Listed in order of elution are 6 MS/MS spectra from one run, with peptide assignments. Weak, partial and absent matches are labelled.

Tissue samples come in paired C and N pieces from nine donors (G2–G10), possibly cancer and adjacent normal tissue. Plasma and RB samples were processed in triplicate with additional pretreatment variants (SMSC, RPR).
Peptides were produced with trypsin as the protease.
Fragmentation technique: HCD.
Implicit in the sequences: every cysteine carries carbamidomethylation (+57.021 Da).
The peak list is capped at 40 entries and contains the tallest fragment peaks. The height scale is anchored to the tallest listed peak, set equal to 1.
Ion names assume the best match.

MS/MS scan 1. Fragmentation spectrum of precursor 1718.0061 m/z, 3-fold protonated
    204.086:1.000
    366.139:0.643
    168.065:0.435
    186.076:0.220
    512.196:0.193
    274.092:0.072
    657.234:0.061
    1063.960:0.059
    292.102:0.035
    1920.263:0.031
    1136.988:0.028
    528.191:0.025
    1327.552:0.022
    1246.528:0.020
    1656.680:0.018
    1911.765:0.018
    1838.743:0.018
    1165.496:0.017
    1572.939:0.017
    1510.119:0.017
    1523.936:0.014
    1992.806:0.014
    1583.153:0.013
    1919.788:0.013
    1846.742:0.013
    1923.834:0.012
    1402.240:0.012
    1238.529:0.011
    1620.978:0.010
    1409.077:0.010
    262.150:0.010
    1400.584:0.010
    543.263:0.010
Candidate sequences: unassigned

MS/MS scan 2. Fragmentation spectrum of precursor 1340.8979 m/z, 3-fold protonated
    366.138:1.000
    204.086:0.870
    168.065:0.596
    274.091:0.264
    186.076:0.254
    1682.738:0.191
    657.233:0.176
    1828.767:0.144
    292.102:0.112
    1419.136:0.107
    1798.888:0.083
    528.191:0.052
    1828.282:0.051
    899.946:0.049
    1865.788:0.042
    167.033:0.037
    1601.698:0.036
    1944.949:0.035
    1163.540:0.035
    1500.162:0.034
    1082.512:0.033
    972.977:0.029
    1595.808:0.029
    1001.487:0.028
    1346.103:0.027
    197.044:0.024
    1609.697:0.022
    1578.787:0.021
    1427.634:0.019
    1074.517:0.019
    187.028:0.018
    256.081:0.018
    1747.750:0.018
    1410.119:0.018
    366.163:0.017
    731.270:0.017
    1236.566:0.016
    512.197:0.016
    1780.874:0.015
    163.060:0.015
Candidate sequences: no confident match

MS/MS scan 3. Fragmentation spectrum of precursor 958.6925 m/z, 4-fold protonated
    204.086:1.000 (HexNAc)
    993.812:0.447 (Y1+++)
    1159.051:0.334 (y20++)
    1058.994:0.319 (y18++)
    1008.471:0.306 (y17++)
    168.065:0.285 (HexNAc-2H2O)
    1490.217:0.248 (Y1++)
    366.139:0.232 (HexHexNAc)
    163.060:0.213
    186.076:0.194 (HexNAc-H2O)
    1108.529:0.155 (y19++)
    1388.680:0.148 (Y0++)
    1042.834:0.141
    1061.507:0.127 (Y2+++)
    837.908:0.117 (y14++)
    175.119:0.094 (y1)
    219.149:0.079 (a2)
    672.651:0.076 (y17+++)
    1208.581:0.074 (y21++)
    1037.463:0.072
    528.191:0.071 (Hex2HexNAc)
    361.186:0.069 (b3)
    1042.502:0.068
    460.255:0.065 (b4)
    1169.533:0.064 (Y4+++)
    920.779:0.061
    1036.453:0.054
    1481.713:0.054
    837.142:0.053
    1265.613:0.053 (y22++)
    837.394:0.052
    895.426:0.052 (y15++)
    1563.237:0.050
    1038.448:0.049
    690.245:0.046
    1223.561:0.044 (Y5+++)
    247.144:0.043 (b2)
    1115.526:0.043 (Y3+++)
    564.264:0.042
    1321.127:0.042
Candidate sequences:
- FVNVTVTPEDQCRPNNVCTGVLTR plus an N-glycan near 1054 Da; its composition is open, taking the precursor as the M+1 isotope peak (0.90)

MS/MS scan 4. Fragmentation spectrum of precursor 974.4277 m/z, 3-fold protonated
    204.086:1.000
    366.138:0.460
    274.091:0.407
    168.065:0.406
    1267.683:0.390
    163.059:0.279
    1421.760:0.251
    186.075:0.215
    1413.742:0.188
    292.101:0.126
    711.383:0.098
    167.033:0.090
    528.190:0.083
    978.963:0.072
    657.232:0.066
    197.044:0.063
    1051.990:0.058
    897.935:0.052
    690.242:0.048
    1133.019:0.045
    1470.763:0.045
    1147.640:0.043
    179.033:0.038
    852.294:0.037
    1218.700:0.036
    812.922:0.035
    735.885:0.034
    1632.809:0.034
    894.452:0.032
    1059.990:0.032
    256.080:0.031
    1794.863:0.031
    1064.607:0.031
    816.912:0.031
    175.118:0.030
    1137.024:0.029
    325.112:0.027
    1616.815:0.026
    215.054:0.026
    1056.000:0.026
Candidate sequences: none found

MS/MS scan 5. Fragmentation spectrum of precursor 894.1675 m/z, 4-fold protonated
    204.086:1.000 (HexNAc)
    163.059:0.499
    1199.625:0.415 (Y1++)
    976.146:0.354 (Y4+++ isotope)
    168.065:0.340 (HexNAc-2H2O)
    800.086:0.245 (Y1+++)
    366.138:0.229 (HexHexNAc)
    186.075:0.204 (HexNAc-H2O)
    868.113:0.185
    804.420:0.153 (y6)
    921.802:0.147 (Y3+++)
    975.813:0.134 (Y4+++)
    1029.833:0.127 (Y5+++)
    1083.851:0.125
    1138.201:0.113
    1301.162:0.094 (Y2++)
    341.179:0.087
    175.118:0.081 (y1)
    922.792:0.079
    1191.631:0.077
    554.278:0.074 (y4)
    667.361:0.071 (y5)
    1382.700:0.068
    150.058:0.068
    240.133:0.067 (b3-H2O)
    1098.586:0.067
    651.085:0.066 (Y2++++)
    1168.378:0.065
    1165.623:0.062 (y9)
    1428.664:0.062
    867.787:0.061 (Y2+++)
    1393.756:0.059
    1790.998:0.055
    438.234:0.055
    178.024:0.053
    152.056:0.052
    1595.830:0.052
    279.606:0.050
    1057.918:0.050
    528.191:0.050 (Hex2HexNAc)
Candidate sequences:
- LGSFEGLVN[Glycan:HexNAc2Hex6]LTFIHLQHNR (0.90)
Molecular formula: C152H241N31O67
Theoretical neutral mass: 3572.6404 Da
Mass error: +0.1 ppm
Share of listed intensity explained: 67%
Cleavages seen: 5 of 18
Residues the ladder does not order: L1-L10, T11-I13, Q16-N18

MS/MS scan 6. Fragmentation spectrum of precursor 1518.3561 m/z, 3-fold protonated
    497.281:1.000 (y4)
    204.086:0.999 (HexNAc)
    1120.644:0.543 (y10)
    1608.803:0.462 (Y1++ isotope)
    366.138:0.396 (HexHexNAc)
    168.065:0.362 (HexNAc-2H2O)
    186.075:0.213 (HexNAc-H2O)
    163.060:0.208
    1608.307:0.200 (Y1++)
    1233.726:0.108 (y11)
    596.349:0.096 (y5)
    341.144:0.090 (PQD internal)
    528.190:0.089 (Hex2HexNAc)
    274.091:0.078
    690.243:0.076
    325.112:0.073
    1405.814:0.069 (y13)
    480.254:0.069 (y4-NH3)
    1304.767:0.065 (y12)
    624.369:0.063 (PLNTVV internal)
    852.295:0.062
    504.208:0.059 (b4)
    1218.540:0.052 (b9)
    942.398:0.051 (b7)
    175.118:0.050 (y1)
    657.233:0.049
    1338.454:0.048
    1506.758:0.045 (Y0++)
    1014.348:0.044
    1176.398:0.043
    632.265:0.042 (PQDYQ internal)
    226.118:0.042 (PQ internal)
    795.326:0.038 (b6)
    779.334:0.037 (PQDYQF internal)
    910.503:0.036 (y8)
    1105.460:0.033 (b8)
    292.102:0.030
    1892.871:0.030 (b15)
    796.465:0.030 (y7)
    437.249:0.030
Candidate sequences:
- YPQDYQFYIQNFTALPLNTVVPPQR carrying about 1541 Da of N-glycan of unsettled composition (0.90)